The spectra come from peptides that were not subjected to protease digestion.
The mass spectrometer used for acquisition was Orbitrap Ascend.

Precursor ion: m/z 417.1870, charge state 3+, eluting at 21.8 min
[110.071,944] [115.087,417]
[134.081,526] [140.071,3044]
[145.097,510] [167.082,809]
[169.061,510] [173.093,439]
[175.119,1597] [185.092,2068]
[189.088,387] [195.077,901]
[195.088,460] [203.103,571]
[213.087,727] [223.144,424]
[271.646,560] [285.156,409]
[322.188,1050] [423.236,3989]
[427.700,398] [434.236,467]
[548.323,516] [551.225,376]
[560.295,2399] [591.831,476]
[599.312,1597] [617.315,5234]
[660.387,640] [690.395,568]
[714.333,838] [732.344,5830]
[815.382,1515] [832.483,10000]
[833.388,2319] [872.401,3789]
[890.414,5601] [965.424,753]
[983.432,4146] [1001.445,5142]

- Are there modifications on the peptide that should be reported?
  No, there is none to report.

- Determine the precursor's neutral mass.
  Mass (neutral) 1248.539 Da, computed as (m/z − 1.00728) × 3.

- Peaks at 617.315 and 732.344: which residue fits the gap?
  The gap comes to 115.029. The residue that fits is aspartate (D), residue mass 115.027.

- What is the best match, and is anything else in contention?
  ETEGTDGHTFR - 0.99

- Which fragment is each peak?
  110.071 → imm(H)
175.119 → y1
195.088 → int GH
203.103 → a2
213.087 → b2-H2O
271.646 → y4-H2O^2
322.188 → y2
423.236 → y3
560.295 → y4
599.312 → y5-H2O
617.315 → y5
714.333 → y6-H2O
732.344 → y6
815.382 → y7-H2O
833.388 → y7
872.401 → y8-H2O
890.414 → y8
1001.445 → y9-H2O

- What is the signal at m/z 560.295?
  The peak at m/z 560.295 comes from y4, that is, the last 4 residues (HTFR), charge 1+.

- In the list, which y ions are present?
  y1, y2, y3, y4, y5, y6, y7 and y8.

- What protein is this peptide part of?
  Nucleoside diphosphate phosphatase ENTPD5 (ENTPD5, O75356), residues 259 to 269.

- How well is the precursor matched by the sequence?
  theoretical_mz=417.1863; error=+1.7 ppm.